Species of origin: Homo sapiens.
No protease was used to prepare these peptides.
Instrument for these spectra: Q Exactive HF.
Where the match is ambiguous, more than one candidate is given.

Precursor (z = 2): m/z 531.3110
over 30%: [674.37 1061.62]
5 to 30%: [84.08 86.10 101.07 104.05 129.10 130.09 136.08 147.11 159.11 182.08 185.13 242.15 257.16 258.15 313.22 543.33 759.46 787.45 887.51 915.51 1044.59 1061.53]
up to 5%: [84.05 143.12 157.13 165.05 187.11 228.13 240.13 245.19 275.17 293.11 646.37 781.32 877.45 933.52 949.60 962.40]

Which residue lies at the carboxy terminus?
Lysine, written K.

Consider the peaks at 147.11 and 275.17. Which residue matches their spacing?
The residue matching the gap of 128.06 is glutamine (Q), residue mass 128.06.

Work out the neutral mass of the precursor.
1060.607 Da, the result of (m/z minus 1.00728) times 2.

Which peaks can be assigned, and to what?
147.11 y1
275.17 y2
543.33 b5
674.37 b6
787.45 b7
915.51 b8
129.10 y1-H2O
130.09 y1-NH3
257.16 y2-H2O
258.15 y2-NH3
646.37 a6
759.46 a7
887.51 a8
1061.62 precursor
84.05 Q-NH3 immonium
84.08 K-NH3 immonium
86.10 L/I immonium
101.07 Q immonium
104.05 M immonium

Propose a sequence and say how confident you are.
* RTATIMIQK [99%]

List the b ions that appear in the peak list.
b5, b6, b7 and b8.

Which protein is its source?
Unconventional myosin-Vb (MYO5B, Q9ULV0), residues 765 to 773.

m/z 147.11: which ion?
m/z 147.11 = y1; the last residue (K), charge 1+.

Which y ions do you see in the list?
y1 and y2.